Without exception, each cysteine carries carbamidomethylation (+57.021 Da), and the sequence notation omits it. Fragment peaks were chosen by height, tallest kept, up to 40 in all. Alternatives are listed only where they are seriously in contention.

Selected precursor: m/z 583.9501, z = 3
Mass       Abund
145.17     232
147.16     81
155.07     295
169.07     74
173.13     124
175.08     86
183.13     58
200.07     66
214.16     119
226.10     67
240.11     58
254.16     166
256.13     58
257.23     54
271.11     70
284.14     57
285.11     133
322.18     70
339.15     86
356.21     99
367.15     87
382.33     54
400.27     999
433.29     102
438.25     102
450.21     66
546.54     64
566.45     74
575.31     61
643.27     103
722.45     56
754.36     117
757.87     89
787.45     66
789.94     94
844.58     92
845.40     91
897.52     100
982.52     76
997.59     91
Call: ATAGALHM(+15.99)HGGSPIGNSR
Probability correct: 0.90
Competing matches: none
Mods: oxidation on M8
Theoretical neutral mass: 1748.8377 Da
Matched intensity: 28%
Bond coverage: 7 of 17
From protein: Phosphofructokinase domain-containing protein (AB1Y20_004730, A0AB34IYD4)
Taxon: Prymnesium parvum
Neutral mass: 1748.828 Da
Fragment ions:
m/z 155.07: b2-H2O
m/z 145.17: a2
m/z 173.13: b2
m/z 754.36: y15²⁺
m/z 643.27: y6
m/z 433.29: y4
m/z 844.58: y9
m/z 175.08: y1
m/z 226.10: b3-H2O
m/z 787.45: y8

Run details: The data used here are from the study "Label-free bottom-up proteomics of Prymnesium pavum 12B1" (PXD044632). The sample under study is from Prymnesium parvum. Sample conditions: strain: 12B1; material: lyophilized cell pellet; extract: tryptic peptides (urea/SDS lysate). The digest was prepared with trypsin. Fragmentation: HCD; instrument: Orbitrap Fusion. Fragment masses are of low resolution, good to about 0.5 m/z.